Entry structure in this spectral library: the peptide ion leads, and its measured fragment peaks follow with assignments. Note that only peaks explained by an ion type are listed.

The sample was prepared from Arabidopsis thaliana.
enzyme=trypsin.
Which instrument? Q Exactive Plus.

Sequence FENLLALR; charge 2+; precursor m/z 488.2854
[84.04,5%] [imm E-H2O]
[86.10,100%] [imm L/I]
[87.06,3%] [imm N]
[102.06,9%] [imm E]
[120.08,77%] [imm F]
[175.12,17%] [y1]
[249.12,31%] [a2]
[277.12,11%] [b2]
[288.20,4%] [y2]
[339.17,4%] [int(ENL-H2O)]
[357.18,8%] [int(ENL)]
[359.24,11%] [y3]
[391.16,7%] [b3]
[472.33,16%] [y4]
[585.41,7%] [y5]
[699.45,33%] [y6]
[828.49,11%] [y7]
Estimated confidence: 99%

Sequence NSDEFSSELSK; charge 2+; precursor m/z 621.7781
[86.10,100%] [imm L/I]
[87.06,18%] [a1]
[88.04,15%] [imm D]
[102.06,22%] [imm E]
[120.08,30%] [imm F]
[129.10,70%] [y1-H2O]
[130.09,20%] [y1-NH3]
[147.11,36%] [y1]
[174.09,30%] [a2]
[185.06,10%] [b2-NH3]
[202.08,30%] [b2]
[234.14,14%] [y2]
[317.11,8%] [b3]
[650.34,32%] [y6]
[797.39,28%] [y7]
[926.45,11%] [y8]
[1041.47,28%] [y9]
Estimated confidence: 99%

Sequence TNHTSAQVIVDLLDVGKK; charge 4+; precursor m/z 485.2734
[147.11,23%] [y1]
[328.19,33%] [int(IVD)]
[332.23,24%] [y3]
[353.15,19%] [b3]
[413.29,8%] [y4-H2O]
[431.30,35%] [y4]
[454.20,12%] [b4]
[493.79,26%] [y9++]
[523.23,14%] [b5-H2O]
[541.24,19%] [b5]
[546.32,65%] [y5]
[550.34,12%] [y10++]
[594.26,21%] [b6-H2O]
[612.27,26%] [b6]
[659.41,35%] [y6]
[740.33,44%] [b7]
[772.50,25%] [y7]
[822.38,15%] [b8-NH3]
[839.40,29%] [b8]
[887.52,100%] [y8]
[986.59,50%] [y9]
Estimated confidence: 99%

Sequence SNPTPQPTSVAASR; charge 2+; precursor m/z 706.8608
[171.11,19%] [int(VA)]
[175.12,4%] [y1]
[181.10,5%] [int(PT-H2O)]
[185.06,4%] [b2-NH3]
[199.11,33%] [int(PT)]
[202.08,21%] [b2]
[226.12,35%] [int(PQ)]
[282.11,5%] [b3-NH3]
[299.13,5%] [b3]
[333.18,2%] [y3]
[382.17,6%] [b4-H2O]
[383.16,7%] [b4-NH3]
[400.18,8%] [b4]
[404.23,3%] [y4]
[424.22,4%] [int(PTPQ)]
[498.76,3%] [y10-NH3++]
[507.27,33%] [y10++]
[590.33,3%] [y6]
[597.32,8%] [y12-H2O++]
[606.32,10%] [y12++]
[788.43,65%] [y8]
[916.48,6%] [y9]
[1013.54,100%] [y10]
[1114.58,7%] [y11]
[1211.62,8%] [y12]
Estimated confidence: 99%

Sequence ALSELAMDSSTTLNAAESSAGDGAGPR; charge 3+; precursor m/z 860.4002
[185.13,19%] [b2]
[201.09,7%] [int(AE)]
[201.12,6%] [int(LS)]
[217.08,12%] [int(SE)]
[228.13,9%] [int(LN)]
[272.17,9%] [y2]
[329.19,13%] [y3]
[330.16,22%] [int(LSE)]
[383.19,25%] [b4-H2O]
[400.22,10%] [int(TLNA)]
[401.20,28%] [b4]
[457.25,50%] [y5]
[486.29,12%] [a5]
[496.28,11%] [b5-H2O]
[514.29,14%] [b5]
[567.31,7%] [b6-H2O]
[572.28,8%] [y6]
[585.32,18%] [b6]
[629.30,82%] [y7]
[700.33,51%] [y8]
[716.37,10%] [b7]
[787.37,57%] [y9]
[831.39,9%] [b8]
[874.40,100%] [y10]
[985.42,10%] [y11-H2O]
[1003.44,65%] [y11]
[1074.48,50%] [y12]
[1145.51,22%] [y13]
[1259.55,29%] [y14]
Estimated confidence: 99%